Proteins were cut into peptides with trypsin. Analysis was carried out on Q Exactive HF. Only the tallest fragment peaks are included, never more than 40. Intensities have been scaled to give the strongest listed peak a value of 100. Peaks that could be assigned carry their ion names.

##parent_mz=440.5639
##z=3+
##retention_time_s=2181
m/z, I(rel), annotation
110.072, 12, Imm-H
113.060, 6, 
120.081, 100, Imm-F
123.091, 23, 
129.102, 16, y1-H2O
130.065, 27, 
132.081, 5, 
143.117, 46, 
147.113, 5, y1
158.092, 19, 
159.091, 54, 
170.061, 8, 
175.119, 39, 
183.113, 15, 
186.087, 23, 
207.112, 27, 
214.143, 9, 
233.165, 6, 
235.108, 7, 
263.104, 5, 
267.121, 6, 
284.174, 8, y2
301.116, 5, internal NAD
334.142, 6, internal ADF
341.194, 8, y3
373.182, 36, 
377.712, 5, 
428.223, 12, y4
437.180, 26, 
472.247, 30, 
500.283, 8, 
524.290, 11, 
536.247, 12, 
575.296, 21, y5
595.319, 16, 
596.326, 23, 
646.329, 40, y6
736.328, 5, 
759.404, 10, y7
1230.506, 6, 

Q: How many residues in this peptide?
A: Length: 12 residues.

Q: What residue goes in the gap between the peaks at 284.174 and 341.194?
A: The residue matching the gap of 57.020 is glycine (G), residue mass 57.021.

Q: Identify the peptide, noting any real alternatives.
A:
  LNADFLAFSGHK [99%]

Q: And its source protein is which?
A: cysteine desulfurase (PF0164, Q8U4C4), residues 205 to 216.

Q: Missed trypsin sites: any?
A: No missed sites.

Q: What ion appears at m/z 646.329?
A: The ion y6 accounts for m/z 646.329: the last 6 residues (AFSGHK), charge 1+.

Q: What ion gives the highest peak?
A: m/z 120.081 is labelled Imm-F, which refers to the immonium ion of phenylalanine.